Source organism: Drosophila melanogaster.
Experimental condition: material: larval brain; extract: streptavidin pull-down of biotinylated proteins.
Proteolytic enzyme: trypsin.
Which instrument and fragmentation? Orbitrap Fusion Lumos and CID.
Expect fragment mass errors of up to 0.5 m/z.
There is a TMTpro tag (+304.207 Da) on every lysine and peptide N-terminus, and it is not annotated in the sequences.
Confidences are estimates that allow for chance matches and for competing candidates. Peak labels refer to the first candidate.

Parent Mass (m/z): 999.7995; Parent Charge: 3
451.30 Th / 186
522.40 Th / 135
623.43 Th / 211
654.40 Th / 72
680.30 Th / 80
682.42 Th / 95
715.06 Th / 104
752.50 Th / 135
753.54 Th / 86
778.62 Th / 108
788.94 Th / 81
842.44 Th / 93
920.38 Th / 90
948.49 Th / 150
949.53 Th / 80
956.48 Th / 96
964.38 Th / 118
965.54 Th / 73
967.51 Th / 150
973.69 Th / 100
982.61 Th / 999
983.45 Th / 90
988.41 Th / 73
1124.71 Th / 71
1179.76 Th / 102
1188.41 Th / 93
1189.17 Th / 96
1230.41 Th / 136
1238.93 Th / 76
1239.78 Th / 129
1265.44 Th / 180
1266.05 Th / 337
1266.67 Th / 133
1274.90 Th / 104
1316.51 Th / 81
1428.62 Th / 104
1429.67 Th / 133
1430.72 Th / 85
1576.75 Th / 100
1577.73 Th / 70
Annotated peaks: y1 +K 451.30, y2 +A 522.40, y3 +T 623.43, y4 +E 752.50, y6 +PV 948.49, y14²⁺ 964.38, y19²⁺ 1230.41, b3 +AYD 654.40, b5 +GM 842.44, b10 1428.62, b10²⁺ 715.06, b18²⁺ 1188.41, b19²⁺ +T 1238.93, y4 iso1 753.54, y6 iso1 949.53
Best hit: AYDGMDNDELFEDDDPVETAK, firm, 99%
PTMs: only the fixed ones
Molecular formula: C116[13C]14H195N25[15N]4O49S
Calculated mass: 2996.3730 Da
Precursor mass error: +1.2 ppm
Share of listed intensity explained: 33%
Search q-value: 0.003
Protein match: Ribosome biogenesis protein BRX1 homolog (CG11583, Q9VZE6)
Protein positions: 287-307
Precursor neutral mass: 2996.377 Da